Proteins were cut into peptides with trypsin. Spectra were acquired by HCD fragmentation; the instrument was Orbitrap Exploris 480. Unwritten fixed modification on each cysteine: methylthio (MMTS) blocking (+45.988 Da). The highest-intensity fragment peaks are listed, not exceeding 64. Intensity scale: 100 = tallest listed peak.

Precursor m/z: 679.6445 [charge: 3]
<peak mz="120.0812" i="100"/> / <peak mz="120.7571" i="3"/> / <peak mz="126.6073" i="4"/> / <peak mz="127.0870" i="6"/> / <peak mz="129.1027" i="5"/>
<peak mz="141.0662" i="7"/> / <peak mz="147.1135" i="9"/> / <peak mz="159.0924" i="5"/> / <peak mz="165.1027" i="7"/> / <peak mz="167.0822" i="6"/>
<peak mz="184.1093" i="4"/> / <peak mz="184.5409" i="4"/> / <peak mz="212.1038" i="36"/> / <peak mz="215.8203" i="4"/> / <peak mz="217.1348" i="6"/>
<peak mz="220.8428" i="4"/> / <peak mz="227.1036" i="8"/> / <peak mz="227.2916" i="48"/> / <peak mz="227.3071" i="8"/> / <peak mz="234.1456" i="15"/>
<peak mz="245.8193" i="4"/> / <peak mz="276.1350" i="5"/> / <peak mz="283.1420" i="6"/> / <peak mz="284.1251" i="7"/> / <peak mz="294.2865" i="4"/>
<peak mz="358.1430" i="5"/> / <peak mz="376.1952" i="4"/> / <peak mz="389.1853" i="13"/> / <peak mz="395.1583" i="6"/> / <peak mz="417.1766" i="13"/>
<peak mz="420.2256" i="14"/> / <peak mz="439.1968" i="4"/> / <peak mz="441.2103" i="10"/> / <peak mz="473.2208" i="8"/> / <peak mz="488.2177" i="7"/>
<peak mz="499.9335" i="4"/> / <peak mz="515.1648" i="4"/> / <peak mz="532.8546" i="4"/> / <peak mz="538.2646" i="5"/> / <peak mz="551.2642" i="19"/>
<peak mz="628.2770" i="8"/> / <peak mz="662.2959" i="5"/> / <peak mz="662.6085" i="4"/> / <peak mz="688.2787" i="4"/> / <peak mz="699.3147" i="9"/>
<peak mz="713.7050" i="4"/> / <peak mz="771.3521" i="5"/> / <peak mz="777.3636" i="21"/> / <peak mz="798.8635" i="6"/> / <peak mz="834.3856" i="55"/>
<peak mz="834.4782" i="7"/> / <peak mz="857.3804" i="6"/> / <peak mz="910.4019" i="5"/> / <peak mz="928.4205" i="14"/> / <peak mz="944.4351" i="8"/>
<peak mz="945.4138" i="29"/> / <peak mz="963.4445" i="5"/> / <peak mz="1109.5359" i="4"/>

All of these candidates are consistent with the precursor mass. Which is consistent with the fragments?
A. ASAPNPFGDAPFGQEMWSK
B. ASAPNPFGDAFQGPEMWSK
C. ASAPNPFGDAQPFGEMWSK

The answer is B. Count the b and y ions that match: 10 for A, 13 for B and 10 for C.

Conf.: confident
Assigned peaks: {"y(1)": 147.1135, "y(2)": 234.1456, "y(3)": 420.2256, "y(4)": 551.2642, "y(4)++": 276.1350, "y(6)": 777.3636, "y(6)++": 389.1853, "y(7)": 834.3856, "y(14)++": 798.8635, "b(5)": 441.2103, "b(6)": 538.2646, "b(9)": 857.3804, "b(10)": 928.4205, "y(1)-H2O": 129.1027, "y(5)-H2O": 662.2959, "y(8)-H2O": 944.4351, "y(8)-NH3": 945.4138, "b(2)-H2O": 141.0662, "b(3)-H2O": 212.1038, "b(10)-H2O": 910.4019, "int. PE": 227.1036, "int. APN": 283.1420, "int. GPE": 284.1251, "int. PEM": 358.1430, "int. PFGD": 417.1766, "int. PFGDA": 488.2177, "int. PNPFGD": 628.2770, "immonium F": 120.0812, "immonium W": 159.0924}